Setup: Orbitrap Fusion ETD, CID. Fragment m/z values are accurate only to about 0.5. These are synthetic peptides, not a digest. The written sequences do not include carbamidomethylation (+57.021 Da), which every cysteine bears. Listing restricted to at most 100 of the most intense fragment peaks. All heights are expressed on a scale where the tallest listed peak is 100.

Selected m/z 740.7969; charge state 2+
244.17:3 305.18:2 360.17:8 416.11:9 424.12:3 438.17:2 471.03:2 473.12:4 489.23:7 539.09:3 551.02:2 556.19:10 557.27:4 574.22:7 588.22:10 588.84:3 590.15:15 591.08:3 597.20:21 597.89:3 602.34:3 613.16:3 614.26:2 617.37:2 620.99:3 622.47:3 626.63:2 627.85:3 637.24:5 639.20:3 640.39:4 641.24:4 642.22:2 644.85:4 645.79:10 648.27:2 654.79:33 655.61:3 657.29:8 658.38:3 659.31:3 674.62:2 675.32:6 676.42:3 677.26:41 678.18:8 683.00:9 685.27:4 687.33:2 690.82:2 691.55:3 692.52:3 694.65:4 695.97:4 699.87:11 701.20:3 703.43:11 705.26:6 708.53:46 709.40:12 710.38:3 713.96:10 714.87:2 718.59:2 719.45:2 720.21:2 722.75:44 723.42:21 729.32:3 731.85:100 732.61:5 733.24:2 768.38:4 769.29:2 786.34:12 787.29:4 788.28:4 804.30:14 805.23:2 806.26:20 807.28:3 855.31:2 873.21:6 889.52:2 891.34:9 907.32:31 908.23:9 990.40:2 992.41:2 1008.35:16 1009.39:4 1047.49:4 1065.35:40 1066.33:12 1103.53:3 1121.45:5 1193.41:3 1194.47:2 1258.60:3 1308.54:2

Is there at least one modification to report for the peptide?
Yes, list oxidation on M13.

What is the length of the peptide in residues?
A total of 14 residues.

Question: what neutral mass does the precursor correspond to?
Mass (neutral) 1479.579 Da, computed as (m/z − 1.00728) × 2.

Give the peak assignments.
  360.17 y3 +HM[Oxidation]G
  489.23 y4 +E
  590.15 y5 +T
  677.26 y6 +S
  806.26 y7 +E
  907.32 y8 +T
  1008.35 y9 +T
  1065.35 y10 +G
  1193.41 y11 +Q
  597.20 y11++
  1308.54 y12 +D
  654.79 y12++
  705.26 y13++ +T
  416.11 b4
  473.12 b5 +G
  574.22 b6 +T
  675.32 b7 +T
  804.30 b8 +E
  891.34 b9 +S
  992.41 b10 +T
  1121.45 b11 +E
  1258.60 b12 +H
  703.43 b13++ +M[Oxidation]
  788.28 y7-H2O
  990.40 y9-H2O
  588.22 y11-H2O++
  645.79 y12-H2O++
  556.19 b6-H2O
  657.29 b7-H2O
  786.34 b8-H2O
  731.85 p-H2O++
  591.08 y5 isotope
  676.42 b7 isotope
  678.18 y6 isotope
  805.23 b8 isotope
  807.28 y7 isotope
  908.23 y8 isotope
  1009.39 y9 isotope
  1066.33 y10 isotope
  1194.47 y11 isotope

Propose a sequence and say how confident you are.
ATDQGTTESTEHM[Oxidation]G (prob. 99%)

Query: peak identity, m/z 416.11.
Peak m/z 416.11 -> b4: the first 4 residues (ATDQ), charge 1+.